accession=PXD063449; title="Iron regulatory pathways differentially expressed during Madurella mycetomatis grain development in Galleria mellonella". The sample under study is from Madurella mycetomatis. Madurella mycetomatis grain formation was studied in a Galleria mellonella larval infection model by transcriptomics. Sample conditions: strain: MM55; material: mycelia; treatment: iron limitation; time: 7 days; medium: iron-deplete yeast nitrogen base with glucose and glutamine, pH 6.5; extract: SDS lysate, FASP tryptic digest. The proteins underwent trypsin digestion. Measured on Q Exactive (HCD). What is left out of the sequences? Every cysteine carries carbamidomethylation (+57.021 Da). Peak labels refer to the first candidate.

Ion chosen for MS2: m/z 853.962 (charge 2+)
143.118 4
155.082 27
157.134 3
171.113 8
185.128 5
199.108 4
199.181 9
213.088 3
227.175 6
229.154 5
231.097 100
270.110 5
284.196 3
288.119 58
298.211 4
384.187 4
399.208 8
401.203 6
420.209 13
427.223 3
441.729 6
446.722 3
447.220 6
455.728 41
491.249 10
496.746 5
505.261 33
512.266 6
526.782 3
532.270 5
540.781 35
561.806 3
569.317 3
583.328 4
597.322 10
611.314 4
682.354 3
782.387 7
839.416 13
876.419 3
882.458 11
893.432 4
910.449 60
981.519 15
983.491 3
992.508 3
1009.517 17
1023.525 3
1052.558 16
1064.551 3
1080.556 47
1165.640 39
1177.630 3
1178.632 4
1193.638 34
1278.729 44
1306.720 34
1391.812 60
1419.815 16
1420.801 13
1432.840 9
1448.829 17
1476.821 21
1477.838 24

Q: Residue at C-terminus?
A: The residue is aspartate (D).

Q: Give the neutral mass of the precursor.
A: Evaluating 2 × (m/z − 1.00728) gives 1705.909 Da.

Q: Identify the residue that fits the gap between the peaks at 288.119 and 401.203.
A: The spacing comes out at 113.084. That corresponds to leucine or isoleucine (L/I), residue mass 113.084.

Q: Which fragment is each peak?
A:
y2 +PD: 231.097
y3 +G: 288.119
y4 +I: 401.203
b4: 399.208
b9: 782.387
b10 +G: 839.416
b10^2: 420.209
b11 +A: 910.449
b11^2: 455.728
b12 +V: 1009.517
b12^2: 505.261
b13 +A: 1080.556
b13^2: 540.781
b14 +L: 1193.638
b14^2: 597.322
b15 +L: 1306.720
b16 +I: 1419.815
b17 +G: 1476.821
y2-H2O: 213.088
y3-H2O: 270.110
b11-H2O^2: 446.722
b12-NH3^2: 496.746
b13-NH3^2: 532.270
a11: 882.458
a12: 981.519
a13: 1052.558
a14: 1165.640
a15: 1278.729
a16: 1391.812
a17: 1448.829
internal-AV-CO: 143.118
internal-GP: 155.082
internal-AL-CO: 157.134
internal-AV: 171.113
internal-AL: 185.128
internal-PT: 199.108
internal-LL-CO: 199.181
internal-LL: 227.175
internal-VAL: 284.196
internal-ALL: 298.211
internal-PTGGA: 384.187

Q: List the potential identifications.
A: GNARPTGGAGAVALLIGPD
Estimated confidence: 0.99

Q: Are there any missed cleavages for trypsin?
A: The peptide contains none.

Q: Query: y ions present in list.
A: y2, y3 and y4.